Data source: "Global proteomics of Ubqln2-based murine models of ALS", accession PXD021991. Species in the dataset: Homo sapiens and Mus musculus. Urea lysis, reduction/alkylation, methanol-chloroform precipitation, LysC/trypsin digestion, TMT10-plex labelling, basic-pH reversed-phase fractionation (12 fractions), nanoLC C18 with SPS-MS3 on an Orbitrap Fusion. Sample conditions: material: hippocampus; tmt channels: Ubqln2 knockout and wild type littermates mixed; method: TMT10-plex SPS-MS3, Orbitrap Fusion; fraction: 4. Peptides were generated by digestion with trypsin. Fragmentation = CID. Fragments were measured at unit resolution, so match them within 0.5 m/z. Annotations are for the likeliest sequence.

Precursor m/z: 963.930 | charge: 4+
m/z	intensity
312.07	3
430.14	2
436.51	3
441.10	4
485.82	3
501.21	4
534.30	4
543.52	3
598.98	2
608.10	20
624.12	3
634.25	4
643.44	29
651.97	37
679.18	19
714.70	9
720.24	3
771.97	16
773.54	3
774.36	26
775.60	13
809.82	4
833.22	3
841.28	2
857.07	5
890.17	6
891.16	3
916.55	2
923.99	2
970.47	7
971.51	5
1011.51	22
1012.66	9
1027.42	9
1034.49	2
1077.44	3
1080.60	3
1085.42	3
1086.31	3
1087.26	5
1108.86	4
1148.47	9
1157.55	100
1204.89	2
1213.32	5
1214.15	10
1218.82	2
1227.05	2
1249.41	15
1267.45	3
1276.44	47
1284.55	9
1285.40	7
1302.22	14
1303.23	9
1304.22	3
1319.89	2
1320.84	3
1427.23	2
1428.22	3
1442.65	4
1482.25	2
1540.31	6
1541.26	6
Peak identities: 624.12 = y4 | 890.17 = y6 | 1302.22 = y10 | 651.97 = y10^2 | 841.28 = y13^2 | 1011.51 = y16^2 | 1213.32 = y20^2 | 1249.41 = y21^2 | 1284.55 = y22^2 | 430.14 = b2 | 501.21 = b3 | 774.36 = b6 | 970.47 = b8 | 1085.42 = b9 | 1214.15 = b10 | 643.44 = b11^2 | 916.55 = b17^2 | 1086.31 = b20^2 | 1276.44 = b23^2 | 891.16 = y6 13C | 971.51 = b8 13C | 1303.23 = y10 13C
Best candidate: [TMT6plex]-TVATGDPVDEAAALPGHPQDTYDPEADHEC[Carbamidomethyl]C[Carbamidomethyl]ER
Confidence: 0.99
Modified residues: a TMT 6/10/11-plex tag on the N-terminus, carbamidomethylation on C30 and carbamidomethylation on C31
Calculated mass: 3851.6842 Da
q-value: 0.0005
Source protein: Potassium voltage-gated channel subfamily A member 2 (Kcna2, P63141)
Order not shown by the fragments: T1-V2, T4-D6, P7-V8, L14-H17, P18-D20, T21-D23, P24-D27, H28-E29, C30-R33